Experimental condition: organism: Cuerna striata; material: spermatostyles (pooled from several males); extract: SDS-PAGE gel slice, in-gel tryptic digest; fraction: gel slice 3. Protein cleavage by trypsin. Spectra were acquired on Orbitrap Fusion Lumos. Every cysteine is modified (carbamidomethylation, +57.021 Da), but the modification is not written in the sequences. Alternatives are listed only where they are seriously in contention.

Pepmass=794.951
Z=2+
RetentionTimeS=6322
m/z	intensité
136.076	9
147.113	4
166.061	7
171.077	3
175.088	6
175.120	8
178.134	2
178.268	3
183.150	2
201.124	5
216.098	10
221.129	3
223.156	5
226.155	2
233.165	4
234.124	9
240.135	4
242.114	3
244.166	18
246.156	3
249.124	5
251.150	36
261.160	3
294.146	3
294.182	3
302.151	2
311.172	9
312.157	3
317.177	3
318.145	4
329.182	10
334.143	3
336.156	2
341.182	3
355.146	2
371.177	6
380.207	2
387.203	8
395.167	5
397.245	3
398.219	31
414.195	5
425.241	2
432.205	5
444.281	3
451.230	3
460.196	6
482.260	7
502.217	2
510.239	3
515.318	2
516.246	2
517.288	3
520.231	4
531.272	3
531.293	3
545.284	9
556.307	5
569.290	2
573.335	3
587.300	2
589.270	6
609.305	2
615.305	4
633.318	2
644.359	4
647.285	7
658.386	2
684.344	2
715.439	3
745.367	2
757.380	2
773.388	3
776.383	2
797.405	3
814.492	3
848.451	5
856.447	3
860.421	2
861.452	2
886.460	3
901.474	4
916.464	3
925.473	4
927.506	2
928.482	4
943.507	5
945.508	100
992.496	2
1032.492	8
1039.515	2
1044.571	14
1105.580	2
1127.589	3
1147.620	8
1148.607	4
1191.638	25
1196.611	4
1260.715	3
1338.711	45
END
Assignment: QSLLGFEVSLASIPK
Match confidence: secure, 99%
Other contenders: -
Mods: none; Chemical formula: C73H121N17O22; Stretches of unproven order: Q1-S2, G5-E7, S9-L10, S12-I13
Ion assignments:
  147.113 y1
  216.098 b2
  226.155 y2-H2O
  244.166 y2
  311.172 b3-H2O
  312.157 b3-NH3
  329.182 b3
  425.241 b4-NH3
  444.281 y4
  482.260 b5-NH3
  515.318 y5
  715.439 y7
  757.380 b7-H2O
  814.492 y8
  856.447 b8-H2O
  943.507 b9-H2O
  1127.589 b11-H2O
  1147.620 y11
  1260.715 y12
Probably co-isolated: LHFFVPGFAPLTSR (2+, m/z 794.93): y1 175.120, b2 251.150, b3 398.219, b4 545.284, y5 573.335, b5 644.359